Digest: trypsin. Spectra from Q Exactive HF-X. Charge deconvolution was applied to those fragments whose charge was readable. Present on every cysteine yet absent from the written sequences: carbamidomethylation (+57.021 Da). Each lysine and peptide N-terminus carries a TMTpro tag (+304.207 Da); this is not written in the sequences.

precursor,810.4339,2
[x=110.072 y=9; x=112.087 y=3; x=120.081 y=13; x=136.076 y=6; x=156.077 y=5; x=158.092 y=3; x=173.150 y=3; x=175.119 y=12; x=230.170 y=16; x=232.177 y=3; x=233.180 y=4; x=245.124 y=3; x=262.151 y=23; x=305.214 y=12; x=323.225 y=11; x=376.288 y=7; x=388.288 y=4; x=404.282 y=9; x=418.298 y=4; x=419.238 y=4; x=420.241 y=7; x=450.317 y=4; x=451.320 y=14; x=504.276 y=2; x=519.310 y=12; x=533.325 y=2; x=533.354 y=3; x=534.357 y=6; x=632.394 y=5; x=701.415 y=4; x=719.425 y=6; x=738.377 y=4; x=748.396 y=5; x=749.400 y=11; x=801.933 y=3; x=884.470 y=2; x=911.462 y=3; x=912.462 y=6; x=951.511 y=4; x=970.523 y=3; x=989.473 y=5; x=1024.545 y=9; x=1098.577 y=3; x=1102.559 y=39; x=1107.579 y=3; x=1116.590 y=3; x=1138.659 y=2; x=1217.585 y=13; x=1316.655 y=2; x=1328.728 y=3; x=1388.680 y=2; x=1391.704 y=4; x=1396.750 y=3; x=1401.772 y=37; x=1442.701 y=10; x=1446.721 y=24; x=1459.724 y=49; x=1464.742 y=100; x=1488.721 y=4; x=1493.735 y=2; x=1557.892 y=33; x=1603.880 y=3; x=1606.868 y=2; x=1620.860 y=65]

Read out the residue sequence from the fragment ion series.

In neutral form, the 2+ precursor at m/z 810.4339 has a mass of 1618.853 Da.

Series: y; read from: C-terminus; start: water plus a proton (19.018):
y1 175.119: +156.101 = R
y2 262.151: +87.032 = S
y4 504.276: +242.125 = perhaps E + L/I (order unknown)
y6 738.377: +234.101 = perhaps A + Y, or F + S, or H + P (order unknown)
Spacing between the final y ion and MH+: 881.48 = a gap that this step does not resolve

The b series goes from the N-terminus, and its starting value is a proton (1.007):
b1 404.282: +403.275 = V with the terminal +304.21
b2 519.310: +115.028 = D
b3 632.394: +113.084 = L/I
b4 719.425: +87.031 = S
b? 1116.590: +397.165 = a gap that this step does not resolve

Across the two ladders, b 719.425 to the complement of y 738.377: 163.07 = Y

Putting the steps together: VDLSY(234.101 Da)(242.125 Da)SR. This is not a full sequence. L = Leu or Ile.

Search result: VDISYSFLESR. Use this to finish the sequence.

The gap of 234.101 is SF, calculated 234.100.
The gap of 242.125 is LE, calculated 242.127.
Peptide mass: 1618.853 Da (calculated).

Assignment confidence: 99%
Matched peaks:
- 175.119: y1
- 262.151: y2
- 504.276: y4
- 738.377: y6
- 404.282: b1
- 519.310: b2
- 632.394: b3
- 719.425: b4
- 1116.590: b7
- 158.092: y1-NH3
- 245.124: y2-NH3
- 701.415: b4-H2O
- 951.511: b6-H2O
- 1098.577: b7-H2O
- 376.288: a1
- 112.087: imm. R-NH3
- 120.081: imm. F
- 136.076: imm. Y
- 305.214: tag ion